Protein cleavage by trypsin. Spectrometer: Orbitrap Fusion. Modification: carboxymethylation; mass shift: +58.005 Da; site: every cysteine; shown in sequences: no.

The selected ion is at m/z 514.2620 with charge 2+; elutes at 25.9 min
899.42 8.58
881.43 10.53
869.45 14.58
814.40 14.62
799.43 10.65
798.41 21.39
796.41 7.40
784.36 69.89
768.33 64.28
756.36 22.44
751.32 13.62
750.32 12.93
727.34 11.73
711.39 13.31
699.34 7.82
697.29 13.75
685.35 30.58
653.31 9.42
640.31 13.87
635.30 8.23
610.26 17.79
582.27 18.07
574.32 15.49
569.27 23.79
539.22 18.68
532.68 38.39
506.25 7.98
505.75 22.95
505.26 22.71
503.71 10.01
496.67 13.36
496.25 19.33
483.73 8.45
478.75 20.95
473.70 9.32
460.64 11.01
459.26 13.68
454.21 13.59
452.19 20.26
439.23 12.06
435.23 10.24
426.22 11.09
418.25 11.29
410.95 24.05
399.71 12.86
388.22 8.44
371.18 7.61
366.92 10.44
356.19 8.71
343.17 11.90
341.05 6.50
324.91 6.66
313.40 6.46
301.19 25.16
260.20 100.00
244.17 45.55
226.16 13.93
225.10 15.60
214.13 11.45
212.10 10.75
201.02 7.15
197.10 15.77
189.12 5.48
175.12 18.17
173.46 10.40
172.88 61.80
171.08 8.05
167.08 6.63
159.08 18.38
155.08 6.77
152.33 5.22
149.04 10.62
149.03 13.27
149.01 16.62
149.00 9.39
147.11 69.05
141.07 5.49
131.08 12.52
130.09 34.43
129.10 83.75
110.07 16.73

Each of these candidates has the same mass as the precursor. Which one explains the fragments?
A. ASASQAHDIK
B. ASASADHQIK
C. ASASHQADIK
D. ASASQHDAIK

C
Count the b and y ions that match: 13 for A, 12 for B, 16 for C and 14 for D.

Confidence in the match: 99%
Peaks accounted for: 260.20 = y2; 129.10 = y1-18; 147.11 = y1; 768.33 = b8; 130.09 = y1-17; 505.75 = parent-17^2; 505.26 = parent-18^2; 798.41 = y7; 478.75 = y9^2; 452.19 = int HQAD; 159.08 = b2; 582.27 = b6; 110.07 = imm(H); 574.32 = y5; 869.45 = y8; 454.21 = b5; 711.39 = y6; 750.32 = b8-18; 399.71 = y7^2; 131.08 = a2; 426.22 = y8-18^2; 212.10 = b3-18; 881.43 = b9; 435.23 = y8^2; 653.31 = b7; 356.19 = y6^2; 635.30 = b7-18; 141.07 = b2-18